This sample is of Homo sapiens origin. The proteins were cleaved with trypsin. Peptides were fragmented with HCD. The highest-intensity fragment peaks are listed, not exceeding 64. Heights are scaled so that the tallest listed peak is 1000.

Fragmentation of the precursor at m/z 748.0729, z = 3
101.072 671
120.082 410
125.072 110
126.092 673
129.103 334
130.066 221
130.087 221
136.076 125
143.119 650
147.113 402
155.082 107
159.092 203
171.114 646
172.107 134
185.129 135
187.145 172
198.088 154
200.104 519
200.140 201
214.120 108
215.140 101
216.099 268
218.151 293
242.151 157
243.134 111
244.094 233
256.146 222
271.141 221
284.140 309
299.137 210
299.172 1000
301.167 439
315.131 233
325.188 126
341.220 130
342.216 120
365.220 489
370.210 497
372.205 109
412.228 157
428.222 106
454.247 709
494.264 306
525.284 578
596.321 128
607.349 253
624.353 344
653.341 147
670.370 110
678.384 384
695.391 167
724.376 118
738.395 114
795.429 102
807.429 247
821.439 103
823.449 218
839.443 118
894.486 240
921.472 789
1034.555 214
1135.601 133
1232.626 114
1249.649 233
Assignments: imm(Q) = 101.072 | imm(F) = 120.082 | imm(K(ac)-NH3) = 126.092 | y1-H2O+ = 129.103 | y1-NH3+ = 130.087 | a2+ = 143.119 | y1+ = 147.113 | imm(W) = 159.092 | b2+ = 171.114 | internal AQ-CO = 172.107 | internal AL = 185.129 | internal TL-CO = 187.145 | internal NT-H2O = 198.088 | internal AQ = 200.104 | y2-H2O+ = 200.140 | internal VN = 214.120 | internal TL = 215.140 | internal NT = 216.099 | y2+ = 218.151 | internal K[Acetyl]A = 242.151 | internal LE = 243.134 | internal NE = 244.094 | internal PW-CO = 256.146 | internal AQA = 271.141 | internal PW = 284.140 | b3+ = 299.172 | internal NEA = 315.131 | internal K[Acetyl]AV = 341.220 | a4+ = 342.216 | y3+ = 365.220 | b4+ = 370.210 | b7++ = 412.228 | internal PWK[Acetyl] = 454.247 | y4+ = 494.264 | internal APWK[Acetyl] = 525.284 | y5+ = 607.349 | internal PWK[Acetyl]AV = 624.353 | b6+ = 653.341 | y6+ = 678.384 | internal PWK[Acetyl]AVN = 738.395 | y14++ = 795.429 | y7+ = 807.429 | b7+ = 823.449 | b8+ = 894.486 | y8+ = 921.472 | y9+ = 1034.555 | y10+ = 1135.601 | y11-NH3+ = 1232.626 | y11+ = 1249.649
Best candidate: VAQAPWK[Acetyl]AVNTLNEALEFAK
Probability correct: 0.99
Chemical formula: C103H160N26O30; Calculated mass: 2241.1794 Da; Error: +7.8 ppm; Explained intensity: 87%; Bonds covered: 17 of 19; Taxon: Homo sapiens; Measured neutral mass: 2241.197 Da; Stretches of unproven order: V1-A2, P5-W6